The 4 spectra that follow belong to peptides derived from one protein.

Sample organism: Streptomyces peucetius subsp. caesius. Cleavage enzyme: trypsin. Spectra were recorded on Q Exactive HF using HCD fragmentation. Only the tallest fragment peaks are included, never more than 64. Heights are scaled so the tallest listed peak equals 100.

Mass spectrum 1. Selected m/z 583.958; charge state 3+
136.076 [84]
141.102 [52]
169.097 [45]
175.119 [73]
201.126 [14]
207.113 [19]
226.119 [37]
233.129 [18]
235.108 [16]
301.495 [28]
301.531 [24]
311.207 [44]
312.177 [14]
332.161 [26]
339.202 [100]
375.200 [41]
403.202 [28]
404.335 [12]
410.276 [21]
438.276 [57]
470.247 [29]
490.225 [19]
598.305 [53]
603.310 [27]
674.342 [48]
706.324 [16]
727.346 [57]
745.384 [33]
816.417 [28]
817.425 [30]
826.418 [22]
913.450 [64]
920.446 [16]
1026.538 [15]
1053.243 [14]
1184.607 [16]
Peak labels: 175.119 [y1+ +R] | 312.177 [y2+ +H] | 207.113 [y3++ +T] | 470.247 [y4+ +G] | 598.305 [y5+ +Q] | 727.346 [y6+ +E] | 826.418 [y7+ +V] | 913.450 [y8+ +S] | 1026.538 [y9+ +L] | 1184.607 [y11+ +GT] | 674.342 [y12++ +Y] | 169.097 [b2+ +AP] | 332.161 [b3+ +Y] | 403.202 [b4+ +A] | 706.324 [b7-H2O+] | 141.102 [a2+] | 235.108 [internal YA] | 136.076 [immonium Y]
Possible sequences:
#1 APYAYGTLSVEQGTHR | very strong, 99%

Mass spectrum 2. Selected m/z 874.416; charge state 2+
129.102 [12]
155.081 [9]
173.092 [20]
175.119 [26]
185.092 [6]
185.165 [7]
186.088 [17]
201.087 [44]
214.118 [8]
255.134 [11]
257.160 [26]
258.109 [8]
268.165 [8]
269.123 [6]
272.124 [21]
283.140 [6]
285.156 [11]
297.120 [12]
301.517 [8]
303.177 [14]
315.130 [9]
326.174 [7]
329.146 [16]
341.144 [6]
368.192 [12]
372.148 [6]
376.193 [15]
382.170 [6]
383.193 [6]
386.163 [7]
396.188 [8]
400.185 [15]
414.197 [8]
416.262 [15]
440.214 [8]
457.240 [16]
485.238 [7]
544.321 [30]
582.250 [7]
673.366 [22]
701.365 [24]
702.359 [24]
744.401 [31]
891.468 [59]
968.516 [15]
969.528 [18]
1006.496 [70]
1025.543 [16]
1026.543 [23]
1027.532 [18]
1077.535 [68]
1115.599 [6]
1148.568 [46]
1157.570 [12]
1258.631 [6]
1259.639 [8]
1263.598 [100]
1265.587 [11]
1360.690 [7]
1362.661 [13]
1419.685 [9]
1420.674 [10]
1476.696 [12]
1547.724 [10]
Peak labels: 175.119 [y1+ +R] | 303.177 [y2+ +Q] | 416.262 [y3+ +L] | 544.321 [y4+ +Q] | 673.366 [y5+ +E] | 744.401 [y6+ +A] | 891.468 [y7+ +F] | 1006.496 [y8+ +D] | 1077.535 [y9+ +A] | 1148.568 [y10+ +A] | 1263.598 [y11+ +D] | 1362.661 [y12+ +V] | 1419.685 [y13+ +G] | 201.087 [b2+ +AE] | 272.124 [b3+ +A] | 329.146 [b4+ +G] | 485.238 [b6+ +GV] | 582.250 [b7-H2O+] | 173.092 [a2+] | 457.240 [a6+] | 186.088 [internal AGG] | 214.118 [internal GGV] | 258.109 [internal EQ] | 285.156 [internal AGGV] | 315.130 [internal EAGG]
Possible sequences:
#1 AEAGGVDAADFAEQLQR | very strong, 99%

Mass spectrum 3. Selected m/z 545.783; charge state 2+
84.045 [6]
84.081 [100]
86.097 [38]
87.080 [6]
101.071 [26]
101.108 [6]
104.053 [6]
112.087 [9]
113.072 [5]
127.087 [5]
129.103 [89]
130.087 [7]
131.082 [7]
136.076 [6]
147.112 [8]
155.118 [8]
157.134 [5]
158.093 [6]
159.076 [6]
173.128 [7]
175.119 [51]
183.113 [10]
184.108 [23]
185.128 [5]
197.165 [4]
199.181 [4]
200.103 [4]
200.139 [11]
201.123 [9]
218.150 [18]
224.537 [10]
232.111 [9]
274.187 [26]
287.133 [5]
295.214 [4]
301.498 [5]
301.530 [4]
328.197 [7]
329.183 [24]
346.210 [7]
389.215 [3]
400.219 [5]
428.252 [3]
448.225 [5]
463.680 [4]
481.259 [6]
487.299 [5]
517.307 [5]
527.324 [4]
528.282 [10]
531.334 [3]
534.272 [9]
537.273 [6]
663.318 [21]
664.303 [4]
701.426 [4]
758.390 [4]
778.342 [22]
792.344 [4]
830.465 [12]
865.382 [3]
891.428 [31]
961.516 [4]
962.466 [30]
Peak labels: 175.119 [y1+ +R] | 274.187 [y2+ +V] | 534.272 [y4+ +ME] | 663.318 [y5+ +E] | 778.342 [y6+ +D] | 891.428 [y7+ +L] | 962.466 [y8+ +A] | 200.139 [b2+ +KA] | 428.252 [b4+ +LD] | 158.093 [y1-NH3+] | 183.113 [b2-NH3+] | 295.214 [b3-H2O+] | 101.108 [a1+] | 537.273 [prec-NH3++] | 84.045 [immonium E-H2O] | 84.081 [immonium K-NH3] | 86.097 [immonium L/I] | 104.053 [immonium M] | 112.087 [immonium R-NH3]
Possible sequences:
#1 KALDEMEVR | very strong, 99%

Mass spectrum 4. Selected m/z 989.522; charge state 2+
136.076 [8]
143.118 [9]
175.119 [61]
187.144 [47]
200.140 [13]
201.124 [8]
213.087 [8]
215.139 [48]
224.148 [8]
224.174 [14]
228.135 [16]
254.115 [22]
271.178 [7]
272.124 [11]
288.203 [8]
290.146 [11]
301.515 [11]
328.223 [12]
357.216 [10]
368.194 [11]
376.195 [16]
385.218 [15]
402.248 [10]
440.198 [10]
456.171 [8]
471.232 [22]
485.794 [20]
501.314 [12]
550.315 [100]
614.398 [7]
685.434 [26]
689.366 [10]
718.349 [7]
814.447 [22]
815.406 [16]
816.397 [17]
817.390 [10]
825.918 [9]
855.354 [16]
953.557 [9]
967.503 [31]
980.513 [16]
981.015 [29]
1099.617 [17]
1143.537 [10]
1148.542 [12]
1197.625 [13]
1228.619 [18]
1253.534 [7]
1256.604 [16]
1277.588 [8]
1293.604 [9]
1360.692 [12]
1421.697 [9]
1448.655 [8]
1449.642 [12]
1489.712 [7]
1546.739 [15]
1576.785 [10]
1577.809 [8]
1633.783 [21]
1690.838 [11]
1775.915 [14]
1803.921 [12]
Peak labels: 175.119 [y1+ +R] | 288.203 [y2+ +I] | 402.248 [y3+ +N] | 501.314 [y4+ +V] | 614.398 [y5+ +L] | 685.434 [y6+ +A] | 485.794 [y8++ +RE] | 1099.617 [y9+ +E] | 550.315 [y9++] | 689.366 [y11++ +YD] | 825.918 [y14++ +SGE] | 215.139 [b2+ +TL] | 328.223 [b3+ +L] | 1293.604 [b11+] | 1576.785 [b14+ +ALV] | 1690.838 [b15+ +N] | 1803.921 [b16+ +I] | 271.178 [y2-NH3+] | 385.218 [y3-NH3+] | 953.557 [y8-NH3+] | 1197.625 [y10-NH3+] | 1360.692 [y11-NH3+] | 1489.712 [y12-NH3+] | 1546.739 [y13-NH3+] | 1633.783 [y14-NH3+] | 817.390 [y14-NH3++] | 187.144 [a2+] | 1775.915 [a16+] | 980.513 [prec-H2O++] | 981.015 [prec-NH3++] | 200.140 [internal NI-CO] | 201.124 [internal LS] | 228.135 [internal NI] | 136.076 [immonium Y]
Possible sequences:
#1 TLLSGEYDEREALVNIR | very strong, 99%

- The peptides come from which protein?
  Peptide chain release factor 2 (prfB, A0ABY6I5Y6).

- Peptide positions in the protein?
  KALDEMEVR (107-115), TLLSGEYDEREALVNIR (116-132), AEAGGVDAADFAEQLQR (133-149), APYAYGTLSVEQGTHR (184-199).

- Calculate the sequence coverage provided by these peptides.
  59 of 368 residues; coverage 16%.